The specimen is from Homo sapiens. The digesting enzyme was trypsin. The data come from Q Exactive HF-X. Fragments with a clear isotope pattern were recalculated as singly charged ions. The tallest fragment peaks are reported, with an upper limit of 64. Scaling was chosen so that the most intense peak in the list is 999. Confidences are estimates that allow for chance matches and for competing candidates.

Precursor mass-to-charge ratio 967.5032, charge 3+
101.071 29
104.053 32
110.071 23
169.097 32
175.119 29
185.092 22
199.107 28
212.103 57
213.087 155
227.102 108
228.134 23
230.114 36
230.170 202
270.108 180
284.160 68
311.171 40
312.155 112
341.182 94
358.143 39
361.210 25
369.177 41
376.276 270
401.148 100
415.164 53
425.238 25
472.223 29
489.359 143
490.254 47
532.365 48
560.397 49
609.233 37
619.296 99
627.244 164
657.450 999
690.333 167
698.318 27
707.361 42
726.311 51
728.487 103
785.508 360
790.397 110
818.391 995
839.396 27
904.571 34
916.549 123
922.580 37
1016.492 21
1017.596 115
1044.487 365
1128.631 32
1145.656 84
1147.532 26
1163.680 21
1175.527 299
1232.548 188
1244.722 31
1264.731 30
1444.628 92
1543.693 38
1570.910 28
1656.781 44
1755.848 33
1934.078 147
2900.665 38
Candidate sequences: {"[+229.1629]-MEEAQPEMGPDVLVQTMGAPALK[+229.1629]": 0.99}
Molecular formula: C120[13C]8H212N28[15N]2O39S3
Error: -0.7 ppm
Matched intensity: 88%
Cleavages seen: 20 of 22
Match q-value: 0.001
From protein: Kinesin-like protein KIF13B (KIF13B, Q9NQT8)
Fragment ions:
101.071 29 immonium Q
104.053 32 immonium M
110.071 23 ?
169.097 32 AP internal
175.119 29 ?
185.092 22 PD-CO internal
199.107 28 PE-CO internal
212.103 57 QT-H2O internal
213.087 155 PD internal
227.102 108 PE internal
228.134 23 VQ internal
230.114 36 QT internal
230.170 202 tag ion
270.108 180 GPD internal
284.160 68 ?
311.171 40 ?
312.155 112 PDV internal
341.182 94 ?
358.143 39 PEM internal
361.210 25 b1
369.177 41 GPDV internal
376.276 270 y1
401.148 100 MGPD internal
415.164 53 PEMG internal
425.238 25 PDVL internal
472.223 29 ?
489.359 143 y2
490.254 47 b2
532.365 48 ?
560.397 49 y3
609.233 37 ?
619.296 99 b3
627.244 164 PEMGPD internal
657.450 999 y4
690.333 167 b4
698.318 27 ?
707.361 42 ?
726.311 51 ?
728.487 103 y5
785.508 360 y6
790.397 110 a5
818.391 995 b5
839.396 27 ?
904.571 34 ?
916.549 123 y7
922.580 37 ?
1016.492 21 a7
1017.596 115 y8
1044.487 365 b7
1128.631 32 y9-NH3
1145.656 84 y9
1147.532 26 a8
1163.680 21 ?
1175.527 299 b8
1232.548 188 b9
1244.722 31 y10
1264.731 30 ?
1444.628 92 b11
1543.693 38 b12
1570.910 28 ?
1656.781 44 b13
1755.848 33 b14
1934.078 147 ?
2900.665 38 ?